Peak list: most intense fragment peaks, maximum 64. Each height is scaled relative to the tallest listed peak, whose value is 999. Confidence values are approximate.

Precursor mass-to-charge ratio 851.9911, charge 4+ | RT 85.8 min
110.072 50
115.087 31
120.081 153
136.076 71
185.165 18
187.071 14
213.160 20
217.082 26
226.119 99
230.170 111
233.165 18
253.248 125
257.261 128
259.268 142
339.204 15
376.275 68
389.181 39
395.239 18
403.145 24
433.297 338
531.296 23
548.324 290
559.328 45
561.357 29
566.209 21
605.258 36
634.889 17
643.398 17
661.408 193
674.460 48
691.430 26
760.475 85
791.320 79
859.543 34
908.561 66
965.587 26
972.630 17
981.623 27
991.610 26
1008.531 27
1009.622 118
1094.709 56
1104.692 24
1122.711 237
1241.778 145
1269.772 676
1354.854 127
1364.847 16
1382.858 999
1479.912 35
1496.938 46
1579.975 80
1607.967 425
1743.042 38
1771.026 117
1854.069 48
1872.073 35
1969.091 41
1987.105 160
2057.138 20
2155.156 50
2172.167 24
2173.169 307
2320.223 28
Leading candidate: [TMT6plex]-SK[TMT6plex]PHTLFLPQYTDADFILVVLS[Formyl]GK[TMT6plex]
Certainty: 0.45
Other candidates: [TMT6plex]-SK[TMT6plex]PHTIFLPQYTDADFILVVLS[Formyl]GK[TMT6plex] (0.45)
I/L variants: identical fragment masses.
Neutral mass: 3403.935 Da
Annotated peaks for the first candidate:
110.072 50 imm H
115.087 31 n/a
120.081 153 imm F
136.076 71 imm Y
185.165 18 LV-CO internal
187.071 14 DA internal
213.160 20 LV internal
217.082 26 TD internal
226.119 99 PQ internal
230.170 111 tag ion
233.165 18 n/a
253.248 125 n/a
257.261 128 n/a
259.268 142 n/a
339.204 15 LPQ internal
376.275 68 y1
389.181 39 PQY internal
395.239 18 n/a
403.145 24 TDAD internal
433.297 338 y2
531.296 23 y3-NH3
548.324 290 y3
559.328 45 n/a
561.357 29 n/a
566.209 21 n/a
605.258 36 PQYTD internal
634.889 17 n/a
643.398 17 y4-H2O
661.408 193 y4
674.460 48 b2
691.430 26 n/a
760.475 85 y5
791.320 79 n/a
859.543 34 y6
908.561 66 n/a
965.587 26 n/a
972.630 17 y7
981.623 27 a5
991.610 26 b5-H2O
1008.531 27 n/a
1009.622 118 b5
1094.709 56 a6
1104.692 24 b6-H2O
1122.711 237 b6
1241.778 145 a7
1269.772 676 b7
1354.854 127 a8
1364.847 16 b8-H2O
1382.858 999 b8
1479.912 35 b9
1496.938 46 n/a
1579.975 80 a10
1607.967 425 b10
1743.042 38 a11
1771.026 117 b11
1854.069 48 b12-H2O
1872.073 35 b12
1969.091 41 b13-H2O
1987.105 160 b13
2057.138 20 n/a
2155.156 50 b15-H2O
2172.167 24 n/a
2173.169 307 b15
2320.223 28 b16

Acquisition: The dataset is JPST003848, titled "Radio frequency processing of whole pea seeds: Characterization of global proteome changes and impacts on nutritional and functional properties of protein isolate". Sample source (organism): Lathyrus oleraceus subsp. oleraceus. Sample conditions: material: seed protein isolate. Digestion was done with trypsin. The mass spectrometer was Q Exactive.